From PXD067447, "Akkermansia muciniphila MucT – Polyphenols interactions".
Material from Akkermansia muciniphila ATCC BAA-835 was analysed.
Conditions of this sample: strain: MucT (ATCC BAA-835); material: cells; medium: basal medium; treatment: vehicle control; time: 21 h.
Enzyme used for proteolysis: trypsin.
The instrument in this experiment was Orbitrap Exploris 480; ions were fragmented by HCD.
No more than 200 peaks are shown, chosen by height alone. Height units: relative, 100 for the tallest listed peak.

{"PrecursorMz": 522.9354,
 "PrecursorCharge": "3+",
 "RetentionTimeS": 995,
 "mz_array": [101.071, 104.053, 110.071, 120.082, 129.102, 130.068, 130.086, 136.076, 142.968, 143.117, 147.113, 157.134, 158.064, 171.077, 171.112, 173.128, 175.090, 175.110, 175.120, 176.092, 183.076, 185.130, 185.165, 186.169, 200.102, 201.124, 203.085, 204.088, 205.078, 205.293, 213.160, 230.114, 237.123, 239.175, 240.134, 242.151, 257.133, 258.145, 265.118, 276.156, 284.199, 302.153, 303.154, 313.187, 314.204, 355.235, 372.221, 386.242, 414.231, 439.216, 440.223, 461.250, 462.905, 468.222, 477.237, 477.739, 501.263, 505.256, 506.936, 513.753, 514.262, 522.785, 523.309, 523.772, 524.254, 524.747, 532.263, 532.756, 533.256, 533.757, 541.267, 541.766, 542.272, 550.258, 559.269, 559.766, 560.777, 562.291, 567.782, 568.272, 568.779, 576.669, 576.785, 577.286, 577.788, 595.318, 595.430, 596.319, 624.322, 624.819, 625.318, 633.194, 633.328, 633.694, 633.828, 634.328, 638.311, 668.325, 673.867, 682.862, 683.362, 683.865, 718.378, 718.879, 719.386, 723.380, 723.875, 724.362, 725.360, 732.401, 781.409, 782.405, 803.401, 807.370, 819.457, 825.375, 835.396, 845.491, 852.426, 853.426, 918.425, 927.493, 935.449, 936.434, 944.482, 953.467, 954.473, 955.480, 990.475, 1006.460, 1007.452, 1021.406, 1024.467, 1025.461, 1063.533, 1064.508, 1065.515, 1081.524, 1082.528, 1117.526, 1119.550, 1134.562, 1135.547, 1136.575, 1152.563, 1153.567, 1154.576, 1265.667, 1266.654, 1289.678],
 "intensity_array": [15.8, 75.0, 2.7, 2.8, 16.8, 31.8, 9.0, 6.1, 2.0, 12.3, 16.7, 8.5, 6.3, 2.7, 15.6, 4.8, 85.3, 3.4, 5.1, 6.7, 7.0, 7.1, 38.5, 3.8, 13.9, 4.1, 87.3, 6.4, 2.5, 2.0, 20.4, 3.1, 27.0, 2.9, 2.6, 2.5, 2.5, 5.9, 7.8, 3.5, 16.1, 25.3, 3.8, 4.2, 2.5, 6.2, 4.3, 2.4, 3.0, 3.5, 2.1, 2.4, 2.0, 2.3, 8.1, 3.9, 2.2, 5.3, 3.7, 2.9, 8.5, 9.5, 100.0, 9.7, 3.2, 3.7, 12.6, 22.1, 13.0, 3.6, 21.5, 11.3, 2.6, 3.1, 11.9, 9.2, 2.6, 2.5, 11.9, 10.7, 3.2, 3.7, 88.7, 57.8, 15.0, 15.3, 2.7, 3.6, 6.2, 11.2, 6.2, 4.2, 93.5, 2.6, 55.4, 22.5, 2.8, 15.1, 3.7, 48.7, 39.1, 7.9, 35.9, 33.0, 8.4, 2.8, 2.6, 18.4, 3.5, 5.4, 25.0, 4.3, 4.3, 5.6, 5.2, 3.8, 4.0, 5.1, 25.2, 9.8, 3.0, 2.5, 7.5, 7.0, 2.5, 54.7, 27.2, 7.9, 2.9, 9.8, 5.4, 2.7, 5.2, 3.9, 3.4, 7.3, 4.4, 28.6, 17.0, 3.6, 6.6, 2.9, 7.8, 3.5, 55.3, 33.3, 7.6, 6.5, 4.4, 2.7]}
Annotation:
147.113: y1
276.156: y2
439.216: y3
595.318: y4
724.362: y5
852.426: y6
953.467: y7
477.237: y7^2+
1081.524: y8
541.267: y8^2+
1152.563: y9
576.785: y9^2+
633.328: y10^2+
682.862: y11^2+
718.378: y12^2+
203.085: b2
302.153: b3
129.102: y1-H2O
130.086: y1-NH3
258.145: y2-H2O
130.068: y2-NH3^2+
835.396: y6-NH3
935.449: y7-H2O
936.434: y7-NH3
1064.508: y8-NH3
532.263: y8-H2O^2+
532.756: y8-NH3^2+
1134.562: y9-H2O
1135.547: y9-NH3
567.782: y9-H2O^2+
568.272: y9-NH3^2+
624.322: y10-H2O^2+
624.819: y10-NH3^2+
175.090: a2
143.117: AV-CO internal
157.134: IA-CO internal
171.112: AV internal
185.130: IA internal
185.165: VI-CO internal
200.102: AQ internal
213.160: VI internal
230.114: QT internal
284.199: AVI internal
313.187: IAQ internal
355.235: AVIA internal
101.071: imm Q
104.053: imm M
136.076: imm Y
176.092: a2 isotope
186.169: VI-CO internal isotope
204.088: b2 isotope
303.154: b3 isotope
440.223: y3 isotope
477.739: y7^2+ isotope
533.256: y8-NH3^2+ isotope
533.757: y8-NH3^2+ 2nd isotope
541.766: y8^2+ isotope
542.272: y8^2+ 2nd isotope
568.779: y9-NH3^2+ isotope
577.286: y9^2+ isotope
577.788: y9^2+ 2nd isotope
596.319: y4 isotope
625.318: y10-NH3^2+ isotope
633.828: y10^2+ isotope
634.328: y10^2+ 2nd isotope
683.362: y11^2+ isotope
683.865: y11^2+ 2nd isotope
718.879: y12^2+ isotope
719.386: y12^2+ 2nd isotope
725.360: y5 isotope
853.426: y6 isotope
954.473: y7 isotope
955.480: y7 2nd isotope
1065.515: y8-NH3 isotope
1082.528: y8 isotope
1153.567: y9 isotope
1154.576: y9 2nd isotope
Best match: MAVIAQTQERYEK
ID confidence: firm, 99%
Alternative assignments: nothing close
Modified residues: none; Elemental formula: C67H111N19O22S; Monoisotopic mass: 1565.7872 Da; Backbone bonds with an ion: 12 of 12; Protein's organism: Akkermansia muciniphila